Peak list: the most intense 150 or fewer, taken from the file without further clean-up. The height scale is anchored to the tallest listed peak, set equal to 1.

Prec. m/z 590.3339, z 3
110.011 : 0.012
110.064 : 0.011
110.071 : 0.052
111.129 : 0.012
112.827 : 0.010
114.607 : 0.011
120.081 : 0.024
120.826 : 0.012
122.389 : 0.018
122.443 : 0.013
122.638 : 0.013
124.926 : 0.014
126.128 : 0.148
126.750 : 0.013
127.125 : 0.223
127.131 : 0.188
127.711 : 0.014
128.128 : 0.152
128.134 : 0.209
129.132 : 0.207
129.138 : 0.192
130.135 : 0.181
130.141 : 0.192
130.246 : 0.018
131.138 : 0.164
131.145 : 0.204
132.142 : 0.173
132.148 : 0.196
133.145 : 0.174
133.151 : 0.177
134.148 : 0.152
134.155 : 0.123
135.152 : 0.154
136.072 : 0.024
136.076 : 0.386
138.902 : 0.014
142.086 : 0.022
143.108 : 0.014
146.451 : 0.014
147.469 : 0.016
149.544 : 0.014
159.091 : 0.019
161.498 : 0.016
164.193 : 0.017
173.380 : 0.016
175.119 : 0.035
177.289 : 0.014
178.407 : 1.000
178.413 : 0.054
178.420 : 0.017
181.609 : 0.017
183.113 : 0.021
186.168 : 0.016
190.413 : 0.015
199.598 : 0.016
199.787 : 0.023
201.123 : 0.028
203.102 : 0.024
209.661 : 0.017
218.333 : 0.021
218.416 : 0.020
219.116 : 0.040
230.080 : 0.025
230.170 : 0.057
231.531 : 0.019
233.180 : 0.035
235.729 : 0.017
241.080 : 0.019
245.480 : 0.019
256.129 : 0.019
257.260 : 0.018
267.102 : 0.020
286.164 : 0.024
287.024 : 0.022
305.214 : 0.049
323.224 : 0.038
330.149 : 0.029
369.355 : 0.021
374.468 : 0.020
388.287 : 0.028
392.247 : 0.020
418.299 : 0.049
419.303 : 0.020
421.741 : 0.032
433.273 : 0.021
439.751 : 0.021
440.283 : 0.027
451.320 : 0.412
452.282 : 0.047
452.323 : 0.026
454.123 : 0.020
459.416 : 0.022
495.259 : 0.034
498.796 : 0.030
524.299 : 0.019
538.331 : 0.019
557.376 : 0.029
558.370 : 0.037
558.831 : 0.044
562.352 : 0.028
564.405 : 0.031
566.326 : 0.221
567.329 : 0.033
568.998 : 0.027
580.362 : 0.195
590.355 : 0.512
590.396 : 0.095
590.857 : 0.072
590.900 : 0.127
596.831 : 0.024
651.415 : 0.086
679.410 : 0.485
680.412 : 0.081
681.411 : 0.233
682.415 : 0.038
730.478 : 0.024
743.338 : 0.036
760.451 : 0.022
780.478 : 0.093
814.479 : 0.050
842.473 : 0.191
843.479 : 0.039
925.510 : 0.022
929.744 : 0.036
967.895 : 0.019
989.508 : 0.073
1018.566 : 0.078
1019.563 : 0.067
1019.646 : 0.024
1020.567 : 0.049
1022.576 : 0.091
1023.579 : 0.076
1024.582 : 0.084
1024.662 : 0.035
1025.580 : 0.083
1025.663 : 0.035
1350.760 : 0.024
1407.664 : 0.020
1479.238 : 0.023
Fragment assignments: b3 (679.410), y1 (451.320), immonium Y (136.076), y3 (681.411), tag reporter (127.125), b2 (566.326), tag reporter (128.134), tag reporter (129.132), tag reporter (131.145), tag reporter (132.148), y2 (580.362), tag reporter (129.138), tag reporter (130.141), b4 (842.473), tag reporter (127.131), tag reporter (130.135), tag reporter (133.151), tag reporter (133.145), tag reporter (132.142), tag reporter (131.138), tag reporter (135.152), tag reporter (128.128), tag reporter (134.148), tag reporter (126.128), tag reporter (134.155), y4 (780.478), a3 (651.415), b6-CH4SO (1024.582), b6-CH4SO isotope (1025.580), b3 isotope (680.412), b5 (989.508), a4 (814.479), whole tag (305.214), b1 (452.282), b4 isotope (843.479), y3 isotope (682.415), b2 isotope (567.329), int. VT (201.123), y2-H2O (562.352), p-CH4SO^3+ (568.998), y1 isotope (452.323), immonium F (120.081), b5-CH4SO (925.510), int. VT-H2O (183.113), a2 (538.331)
Candidate: [+304.2071]-FNLYM[+15.9949]VTEK[+304.2071] (confidence 0.99)
Formula: C69[13C]14H131N13[15N]4O22S | Calculated monoisotopic mass: 1767.9726 Da | Precursor mass error: +4.1 ppm | Source protein: Intraflagellar transport protein 81 homolog (IFT81, Q8WYA0) | Position in protein: 272-280 | Precursor neutral mass: 1767.980 Da | Order not fixed by the main ion series: none

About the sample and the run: The sample analysed here came from Homo sapiens. The sample: strain: HCT116; material: cell lysate; extract: soluble fraction after 48-58 °C heat gradient; multiplexed treatments: water control, O-acetyl-ADP-ribose, ADP-ribose, nicotinamide, NAD, AMP (1 mM each). The proteins underwent trypsin digestion. MS2 spectra: HCD, acquired on Orbitrap Fusion Lumos.